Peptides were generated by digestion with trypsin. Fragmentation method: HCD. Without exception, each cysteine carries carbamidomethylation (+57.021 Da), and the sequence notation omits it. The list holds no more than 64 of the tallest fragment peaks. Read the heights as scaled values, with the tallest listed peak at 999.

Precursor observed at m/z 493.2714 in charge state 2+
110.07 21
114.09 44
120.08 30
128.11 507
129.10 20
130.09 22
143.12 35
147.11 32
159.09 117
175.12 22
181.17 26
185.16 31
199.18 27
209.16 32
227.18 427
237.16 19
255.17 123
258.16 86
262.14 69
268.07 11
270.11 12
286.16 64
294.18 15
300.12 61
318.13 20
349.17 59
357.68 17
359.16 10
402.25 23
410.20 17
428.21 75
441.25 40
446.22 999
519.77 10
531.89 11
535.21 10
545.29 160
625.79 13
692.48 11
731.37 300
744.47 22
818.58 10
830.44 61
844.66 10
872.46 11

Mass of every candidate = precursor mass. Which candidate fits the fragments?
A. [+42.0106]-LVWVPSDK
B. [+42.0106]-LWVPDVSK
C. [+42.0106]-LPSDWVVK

Answer: A
The number of matched b and y ions is 9 for A, 4 for B and 2 for C.

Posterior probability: 99%
Assignments: a1 (128.11), y1-H2O (129.10), y1-NH3 (130.09), y1 (147.11), immonium W (159.09), a2 (227.18), b2-H2O (237.16), b2 (255.17), internal VW-CO (258.16), y2 (262.14), internal VW (286.16), internal PSD (300.12), y3 (349.17), y6-NH3++ (357.68), y4-H2O (428.21), b3 (441.25), y4 (446.22), y5 (545.29), y6 (731.37), y7 (830.44)